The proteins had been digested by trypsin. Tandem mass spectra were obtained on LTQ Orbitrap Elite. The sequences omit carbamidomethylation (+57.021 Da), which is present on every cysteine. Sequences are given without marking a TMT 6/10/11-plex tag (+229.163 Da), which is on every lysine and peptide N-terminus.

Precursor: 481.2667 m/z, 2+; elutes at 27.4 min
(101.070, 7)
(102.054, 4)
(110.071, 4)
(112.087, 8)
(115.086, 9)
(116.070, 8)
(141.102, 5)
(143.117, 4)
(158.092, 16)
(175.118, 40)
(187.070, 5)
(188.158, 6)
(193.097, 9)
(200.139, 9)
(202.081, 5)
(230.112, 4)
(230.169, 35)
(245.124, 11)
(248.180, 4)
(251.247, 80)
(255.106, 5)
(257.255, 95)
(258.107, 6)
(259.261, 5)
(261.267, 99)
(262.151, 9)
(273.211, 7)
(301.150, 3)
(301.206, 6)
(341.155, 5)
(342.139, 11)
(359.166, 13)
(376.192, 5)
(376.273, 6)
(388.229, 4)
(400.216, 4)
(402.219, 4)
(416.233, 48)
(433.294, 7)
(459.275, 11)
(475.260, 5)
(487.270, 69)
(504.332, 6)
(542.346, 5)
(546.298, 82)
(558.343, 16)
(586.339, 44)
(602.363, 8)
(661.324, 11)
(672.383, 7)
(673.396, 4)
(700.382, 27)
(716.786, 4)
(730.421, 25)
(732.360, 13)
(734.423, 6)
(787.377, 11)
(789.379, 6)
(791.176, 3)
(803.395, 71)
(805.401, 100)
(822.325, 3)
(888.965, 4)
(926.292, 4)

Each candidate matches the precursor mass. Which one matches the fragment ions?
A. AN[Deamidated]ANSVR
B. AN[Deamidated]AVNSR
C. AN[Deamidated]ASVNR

Answer: B, AN[Deamidated]AVNSR. The b and y ions that match come to 7 for A, 11 for B and 8 for C.

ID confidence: near certain, 99%
Ions assigned: 112.087 is immonium R-NH3, 158.092 is y1-NH3, 175.118 is y1, 230.169 is whole tag, 245.124 is y2-NH3, 262.151 is y2, 273.211 is a1, 301.150 is internal VNS, 301.206 is b1, 359.166 is y3-NH3, 376.192 is y3, 416.233 is b2, 459.275 is a3, 475.260 is y4, 487.270 is b3, 546.298 is y5, 558.343 is a4, 586.339 is b4, 661.324 is y6, 672.383 is a5, 700.382 is b5